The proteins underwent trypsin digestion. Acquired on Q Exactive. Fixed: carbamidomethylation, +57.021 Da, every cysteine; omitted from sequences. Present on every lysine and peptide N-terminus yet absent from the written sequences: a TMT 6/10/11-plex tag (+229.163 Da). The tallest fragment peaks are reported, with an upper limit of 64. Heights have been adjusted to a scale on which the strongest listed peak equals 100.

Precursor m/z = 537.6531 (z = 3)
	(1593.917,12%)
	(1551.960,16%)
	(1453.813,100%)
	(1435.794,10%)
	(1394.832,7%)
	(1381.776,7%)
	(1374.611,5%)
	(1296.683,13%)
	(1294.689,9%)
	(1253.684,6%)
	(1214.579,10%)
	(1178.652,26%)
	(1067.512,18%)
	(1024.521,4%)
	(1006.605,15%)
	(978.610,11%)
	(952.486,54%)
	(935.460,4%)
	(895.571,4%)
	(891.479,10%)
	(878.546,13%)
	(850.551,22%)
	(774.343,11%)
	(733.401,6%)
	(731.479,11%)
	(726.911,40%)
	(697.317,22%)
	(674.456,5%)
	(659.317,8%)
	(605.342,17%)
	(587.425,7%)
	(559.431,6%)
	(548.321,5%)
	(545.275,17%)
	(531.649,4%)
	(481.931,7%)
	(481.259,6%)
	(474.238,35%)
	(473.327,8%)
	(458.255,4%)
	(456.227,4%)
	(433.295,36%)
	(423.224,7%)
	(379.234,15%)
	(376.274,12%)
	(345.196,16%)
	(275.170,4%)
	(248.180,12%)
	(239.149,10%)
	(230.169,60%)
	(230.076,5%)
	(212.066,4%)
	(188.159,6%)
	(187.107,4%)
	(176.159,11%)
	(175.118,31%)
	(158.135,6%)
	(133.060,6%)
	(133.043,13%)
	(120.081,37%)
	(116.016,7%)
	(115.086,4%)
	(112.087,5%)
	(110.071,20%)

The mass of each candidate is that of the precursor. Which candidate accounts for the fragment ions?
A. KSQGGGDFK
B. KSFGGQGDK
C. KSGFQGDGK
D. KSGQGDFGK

C; KSGFQGDGK. Per candidate, the matched b and y ions number 4 for A, 7 for B, 12 for C and 7 for D.

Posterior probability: 0.99
Assigned peaks: 120.081 (imm. F), 230.076 (int GDG), 230.169 (intact tag), 376.274 (y1), 433.295 (y2), 531.649 (p-18^3), 548.321 (y3), 559.431 (a1), 587.425 (b1), 605.342 (y4), 674.456 (b2), 731.479 (b3), 733.401 (y5), 850.551 (a4), 878.546 (b4), 978.610 (a5), 1006.605 (b5), 1024.521 (y8), 1178.652 (b7)